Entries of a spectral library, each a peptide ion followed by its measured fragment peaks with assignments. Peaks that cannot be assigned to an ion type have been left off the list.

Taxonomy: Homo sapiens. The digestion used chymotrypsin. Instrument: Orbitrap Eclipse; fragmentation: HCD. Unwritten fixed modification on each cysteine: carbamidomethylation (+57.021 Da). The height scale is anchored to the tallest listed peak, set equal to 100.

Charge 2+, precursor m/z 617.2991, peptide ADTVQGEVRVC
159.08	4	a2
173.13	22	int TV-CO
179.05	9	y1
187.07	10	b2
201.12	10	int TV
228.13	4	int VQ
270.11	33	b3-H2O
278.12	5	y2
285.16	6	int VQG
288.12	34	b3
369.18	16	b4-H2O
415.20	9	y7-H2O++
434.22	12	y3
533.29	26	y4
662.33	9	y5
719.35	80	y6
829.40	10	y7-H2O
830.38	29	y7-NH3
847.41	100	y7
946.48	15	y8
1047.53	6	y9
Est. probability: 0.99

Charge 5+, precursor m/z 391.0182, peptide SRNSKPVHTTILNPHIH
156.08	100	y1
227.11	48	b2-NH3
244.14	33	b2
251.15	62	y2-H2O
252.14	37	y4++
269.16	76	y2
348.20	34	int PHI
358.19	47	b3
406.22	59	y3
417.22	82	a4
445.22	69	b4
453.75	41	b8++
462.25	51	int LNPH
503.27	90	y4
545.79	37	b10-H2O++
554.80	22	b10++
573.31	57	b5
602.34	35	b11-H2O++
730.40	23	y6
769.43	22	b7
Est. probability: 0.99